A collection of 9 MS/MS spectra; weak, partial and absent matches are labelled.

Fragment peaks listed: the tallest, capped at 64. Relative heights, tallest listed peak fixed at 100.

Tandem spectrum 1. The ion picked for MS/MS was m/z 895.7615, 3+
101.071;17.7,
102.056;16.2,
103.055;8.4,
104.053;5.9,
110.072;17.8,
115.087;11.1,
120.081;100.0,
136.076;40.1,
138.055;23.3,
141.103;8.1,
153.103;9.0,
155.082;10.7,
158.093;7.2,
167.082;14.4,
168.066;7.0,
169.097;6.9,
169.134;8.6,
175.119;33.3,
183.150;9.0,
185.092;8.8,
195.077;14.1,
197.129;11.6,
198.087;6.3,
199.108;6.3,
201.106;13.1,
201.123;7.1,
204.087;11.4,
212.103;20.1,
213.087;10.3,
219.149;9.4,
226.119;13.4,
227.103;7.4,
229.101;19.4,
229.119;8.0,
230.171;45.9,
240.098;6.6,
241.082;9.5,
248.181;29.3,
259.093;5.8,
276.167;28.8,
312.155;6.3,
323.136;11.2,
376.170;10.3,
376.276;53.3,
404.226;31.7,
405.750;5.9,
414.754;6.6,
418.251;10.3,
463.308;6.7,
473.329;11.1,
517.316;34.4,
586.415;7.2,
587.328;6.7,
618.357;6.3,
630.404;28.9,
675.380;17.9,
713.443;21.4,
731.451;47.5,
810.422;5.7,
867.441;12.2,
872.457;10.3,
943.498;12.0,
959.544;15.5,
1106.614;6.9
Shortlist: unidentified

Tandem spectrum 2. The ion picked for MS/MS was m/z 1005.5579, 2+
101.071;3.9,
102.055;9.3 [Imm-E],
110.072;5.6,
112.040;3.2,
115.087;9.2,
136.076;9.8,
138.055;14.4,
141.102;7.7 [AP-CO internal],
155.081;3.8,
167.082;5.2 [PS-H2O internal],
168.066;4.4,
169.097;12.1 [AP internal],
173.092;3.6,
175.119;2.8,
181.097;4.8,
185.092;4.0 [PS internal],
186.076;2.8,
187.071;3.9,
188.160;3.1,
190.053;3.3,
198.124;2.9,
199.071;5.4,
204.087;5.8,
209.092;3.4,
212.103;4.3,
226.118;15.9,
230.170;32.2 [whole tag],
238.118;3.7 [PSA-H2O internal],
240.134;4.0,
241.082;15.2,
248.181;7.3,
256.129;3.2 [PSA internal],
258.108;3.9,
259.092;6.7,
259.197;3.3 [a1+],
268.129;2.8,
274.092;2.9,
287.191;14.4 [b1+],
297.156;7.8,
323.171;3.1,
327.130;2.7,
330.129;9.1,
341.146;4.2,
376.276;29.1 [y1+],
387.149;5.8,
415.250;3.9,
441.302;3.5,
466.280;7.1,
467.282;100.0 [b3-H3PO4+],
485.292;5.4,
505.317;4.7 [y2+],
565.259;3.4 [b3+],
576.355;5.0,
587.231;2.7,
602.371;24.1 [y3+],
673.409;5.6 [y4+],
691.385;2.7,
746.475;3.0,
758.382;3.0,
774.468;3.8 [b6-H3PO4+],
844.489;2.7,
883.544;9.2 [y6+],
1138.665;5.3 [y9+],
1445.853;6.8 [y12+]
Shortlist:
1) [TMT6plex]-GPT[Phospho]PPLPSAPLAPEK[TMT6plex] [secure, 99%]

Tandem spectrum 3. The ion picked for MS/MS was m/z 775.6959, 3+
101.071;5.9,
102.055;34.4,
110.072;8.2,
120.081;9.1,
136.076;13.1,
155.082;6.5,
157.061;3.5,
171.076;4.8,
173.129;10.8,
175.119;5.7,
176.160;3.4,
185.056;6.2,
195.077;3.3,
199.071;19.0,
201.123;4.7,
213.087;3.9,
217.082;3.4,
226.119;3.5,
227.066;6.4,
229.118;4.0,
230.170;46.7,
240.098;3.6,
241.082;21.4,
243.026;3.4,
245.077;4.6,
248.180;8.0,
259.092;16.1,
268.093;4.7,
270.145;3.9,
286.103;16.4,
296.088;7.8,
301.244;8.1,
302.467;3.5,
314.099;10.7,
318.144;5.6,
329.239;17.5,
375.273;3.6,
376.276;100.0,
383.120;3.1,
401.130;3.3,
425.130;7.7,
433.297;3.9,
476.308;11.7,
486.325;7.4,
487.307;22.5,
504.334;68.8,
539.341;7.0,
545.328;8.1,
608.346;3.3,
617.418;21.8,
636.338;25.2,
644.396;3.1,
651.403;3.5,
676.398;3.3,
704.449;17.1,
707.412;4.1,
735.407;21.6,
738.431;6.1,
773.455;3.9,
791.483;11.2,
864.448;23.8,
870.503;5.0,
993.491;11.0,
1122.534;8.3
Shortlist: no reliable match

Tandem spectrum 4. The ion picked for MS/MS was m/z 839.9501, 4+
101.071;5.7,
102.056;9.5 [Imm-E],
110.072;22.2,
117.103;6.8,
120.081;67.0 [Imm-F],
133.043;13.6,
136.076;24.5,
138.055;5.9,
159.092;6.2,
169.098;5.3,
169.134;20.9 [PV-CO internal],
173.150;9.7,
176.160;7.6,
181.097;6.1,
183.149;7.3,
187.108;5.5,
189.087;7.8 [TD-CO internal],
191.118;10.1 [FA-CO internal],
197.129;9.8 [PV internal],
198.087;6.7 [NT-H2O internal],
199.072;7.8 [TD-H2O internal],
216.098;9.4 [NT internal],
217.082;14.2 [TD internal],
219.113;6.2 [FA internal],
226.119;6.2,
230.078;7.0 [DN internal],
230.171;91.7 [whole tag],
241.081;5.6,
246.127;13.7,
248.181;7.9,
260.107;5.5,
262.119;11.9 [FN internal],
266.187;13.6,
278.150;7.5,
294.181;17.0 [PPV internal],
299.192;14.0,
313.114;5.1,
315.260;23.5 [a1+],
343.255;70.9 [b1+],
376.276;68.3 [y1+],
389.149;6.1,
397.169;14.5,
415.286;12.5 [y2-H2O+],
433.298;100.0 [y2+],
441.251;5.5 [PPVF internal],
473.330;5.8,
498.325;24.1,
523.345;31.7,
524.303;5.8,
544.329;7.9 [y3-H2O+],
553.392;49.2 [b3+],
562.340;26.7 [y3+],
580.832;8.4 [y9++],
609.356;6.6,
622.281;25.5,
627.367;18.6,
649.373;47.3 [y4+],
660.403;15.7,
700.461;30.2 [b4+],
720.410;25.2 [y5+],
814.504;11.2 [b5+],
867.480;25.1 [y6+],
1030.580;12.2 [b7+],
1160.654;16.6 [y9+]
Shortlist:
1) [TMT6plex]-IPLFNTDVDNLEGK[TMT6plex]T[Phospho]PPVFASEGK[TMT6plex] isolated at M+1 [probable, 95%]

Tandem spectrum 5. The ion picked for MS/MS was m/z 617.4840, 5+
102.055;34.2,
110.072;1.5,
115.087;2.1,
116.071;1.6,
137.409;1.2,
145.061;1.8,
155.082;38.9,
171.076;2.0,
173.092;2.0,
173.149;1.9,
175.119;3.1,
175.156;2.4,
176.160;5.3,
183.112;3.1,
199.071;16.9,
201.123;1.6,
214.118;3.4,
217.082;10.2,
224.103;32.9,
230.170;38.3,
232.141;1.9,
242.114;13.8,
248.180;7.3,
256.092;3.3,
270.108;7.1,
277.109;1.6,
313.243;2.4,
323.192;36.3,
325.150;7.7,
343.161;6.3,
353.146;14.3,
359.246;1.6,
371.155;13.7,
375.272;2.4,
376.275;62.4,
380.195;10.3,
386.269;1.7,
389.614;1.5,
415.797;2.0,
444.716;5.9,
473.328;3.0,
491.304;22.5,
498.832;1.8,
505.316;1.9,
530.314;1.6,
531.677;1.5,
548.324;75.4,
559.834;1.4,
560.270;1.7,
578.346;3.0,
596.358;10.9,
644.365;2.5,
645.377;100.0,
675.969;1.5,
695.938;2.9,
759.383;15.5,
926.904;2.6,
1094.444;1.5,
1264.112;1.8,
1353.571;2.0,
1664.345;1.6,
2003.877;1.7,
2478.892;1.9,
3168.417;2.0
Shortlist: unidentified

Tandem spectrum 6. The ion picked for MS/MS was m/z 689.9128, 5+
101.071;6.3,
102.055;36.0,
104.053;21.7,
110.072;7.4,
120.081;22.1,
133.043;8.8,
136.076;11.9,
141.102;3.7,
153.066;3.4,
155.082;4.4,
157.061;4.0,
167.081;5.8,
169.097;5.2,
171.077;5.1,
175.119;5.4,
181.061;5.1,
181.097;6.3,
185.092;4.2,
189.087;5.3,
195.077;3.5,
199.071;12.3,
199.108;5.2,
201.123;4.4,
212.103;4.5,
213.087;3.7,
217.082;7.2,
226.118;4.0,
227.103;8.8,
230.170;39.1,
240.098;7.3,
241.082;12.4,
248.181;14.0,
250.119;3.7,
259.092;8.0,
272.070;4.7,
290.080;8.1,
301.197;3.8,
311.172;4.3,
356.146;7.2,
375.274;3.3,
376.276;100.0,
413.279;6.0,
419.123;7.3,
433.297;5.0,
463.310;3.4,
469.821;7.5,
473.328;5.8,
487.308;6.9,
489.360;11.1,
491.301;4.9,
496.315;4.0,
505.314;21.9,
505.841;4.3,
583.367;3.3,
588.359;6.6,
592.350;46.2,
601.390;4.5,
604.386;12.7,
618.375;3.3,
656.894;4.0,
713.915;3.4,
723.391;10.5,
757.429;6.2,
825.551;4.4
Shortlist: not identified

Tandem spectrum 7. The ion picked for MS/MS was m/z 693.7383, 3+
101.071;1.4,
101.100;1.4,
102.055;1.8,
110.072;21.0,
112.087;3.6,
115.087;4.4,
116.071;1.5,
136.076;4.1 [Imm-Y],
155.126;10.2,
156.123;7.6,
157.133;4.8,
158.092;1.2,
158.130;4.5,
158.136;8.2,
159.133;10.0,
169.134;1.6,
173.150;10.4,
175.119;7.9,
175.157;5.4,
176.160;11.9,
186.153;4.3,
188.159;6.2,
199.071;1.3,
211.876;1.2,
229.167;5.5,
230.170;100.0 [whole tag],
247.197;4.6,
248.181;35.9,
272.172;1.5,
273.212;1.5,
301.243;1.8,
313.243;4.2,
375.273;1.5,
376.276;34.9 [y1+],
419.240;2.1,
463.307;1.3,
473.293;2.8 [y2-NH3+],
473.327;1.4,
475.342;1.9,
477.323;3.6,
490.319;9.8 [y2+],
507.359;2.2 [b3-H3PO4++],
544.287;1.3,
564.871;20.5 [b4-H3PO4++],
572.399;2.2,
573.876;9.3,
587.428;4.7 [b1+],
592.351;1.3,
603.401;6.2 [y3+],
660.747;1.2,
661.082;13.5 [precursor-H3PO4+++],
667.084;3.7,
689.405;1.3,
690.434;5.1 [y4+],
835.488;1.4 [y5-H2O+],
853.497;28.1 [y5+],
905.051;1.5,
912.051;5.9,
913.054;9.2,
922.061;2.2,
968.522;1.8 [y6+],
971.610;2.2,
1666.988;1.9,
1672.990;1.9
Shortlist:
1) [TMT6plex]-K[TMT6plex]K[TMT6plex]S[Phospho]DYSLNK[TMT6plex] [secure, 99%]

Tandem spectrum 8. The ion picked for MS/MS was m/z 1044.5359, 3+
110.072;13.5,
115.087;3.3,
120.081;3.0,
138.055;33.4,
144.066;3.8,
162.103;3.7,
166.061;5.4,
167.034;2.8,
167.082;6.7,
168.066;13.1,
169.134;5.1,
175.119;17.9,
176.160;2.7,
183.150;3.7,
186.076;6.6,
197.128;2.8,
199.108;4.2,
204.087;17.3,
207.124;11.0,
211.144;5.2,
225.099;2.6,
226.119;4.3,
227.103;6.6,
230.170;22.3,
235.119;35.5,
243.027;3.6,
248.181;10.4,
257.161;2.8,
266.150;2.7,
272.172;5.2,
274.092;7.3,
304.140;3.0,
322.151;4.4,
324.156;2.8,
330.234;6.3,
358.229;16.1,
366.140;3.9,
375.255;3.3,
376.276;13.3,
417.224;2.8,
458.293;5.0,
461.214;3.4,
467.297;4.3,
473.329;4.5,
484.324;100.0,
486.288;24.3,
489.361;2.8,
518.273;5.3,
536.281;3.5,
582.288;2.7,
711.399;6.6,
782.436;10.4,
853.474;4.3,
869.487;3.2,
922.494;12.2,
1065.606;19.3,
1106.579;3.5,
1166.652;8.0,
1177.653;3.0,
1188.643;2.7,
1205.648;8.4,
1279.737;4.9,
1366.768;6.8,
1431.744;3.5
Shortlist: no peptide assigned

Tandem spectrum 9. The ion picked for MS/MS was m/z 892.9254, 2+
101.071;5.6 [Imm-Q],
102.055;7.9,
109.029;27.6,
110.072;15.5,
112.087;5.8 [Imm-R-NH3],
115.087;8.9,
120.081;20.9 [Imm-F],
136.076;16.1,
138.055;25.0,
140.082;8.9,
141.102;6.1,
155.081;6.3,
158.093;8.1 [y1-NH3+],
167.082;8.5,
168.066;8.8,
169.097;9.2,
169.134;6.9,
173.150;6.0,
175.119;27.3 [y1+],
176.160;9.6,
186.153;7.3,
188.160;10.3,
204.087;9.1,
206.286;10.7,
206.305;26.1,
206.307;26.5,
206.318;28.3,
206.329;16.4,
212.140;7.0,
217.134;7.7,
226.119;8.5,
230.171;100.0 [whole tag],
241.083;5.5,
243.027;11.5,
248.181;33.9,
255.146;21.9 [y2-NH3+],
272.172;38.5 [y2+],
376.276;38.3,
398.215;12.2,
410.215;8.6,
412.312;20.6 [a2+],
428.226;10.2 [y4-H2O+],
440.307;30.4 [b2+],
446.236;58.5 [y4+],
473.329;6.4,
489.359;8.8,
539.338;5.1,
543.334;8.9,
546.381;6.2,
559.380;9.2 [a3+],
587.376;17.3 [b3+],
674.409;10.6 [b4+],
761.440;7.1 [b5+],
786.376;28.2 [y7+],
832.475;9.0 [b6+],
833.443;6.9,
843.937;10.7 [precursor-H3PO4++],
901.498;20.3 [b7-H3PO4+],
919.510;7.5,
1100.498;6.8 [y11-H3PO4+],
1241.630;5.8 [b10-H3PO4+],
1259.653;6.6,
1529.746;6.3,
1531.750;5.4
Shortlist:
1) [TMT6plex]-PLFSSAS[Phospho]PQDSSPR [probable, 95%]

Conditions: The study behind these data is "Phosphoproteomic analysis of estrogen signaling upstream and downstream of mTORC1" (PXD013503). The biological source of the sample is Homo sapiens. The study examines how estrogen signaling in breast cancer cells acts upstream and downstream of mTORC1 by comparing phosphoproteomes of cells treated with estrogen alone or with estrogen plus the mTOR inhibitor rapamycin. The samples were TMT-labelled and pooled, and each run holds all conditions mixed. Cells digested with trypsin, TMT-labelled, phosphopeptide-enriched and fractionated; LC-MS/MS on a Q Exactive. The data come from Q Exactive.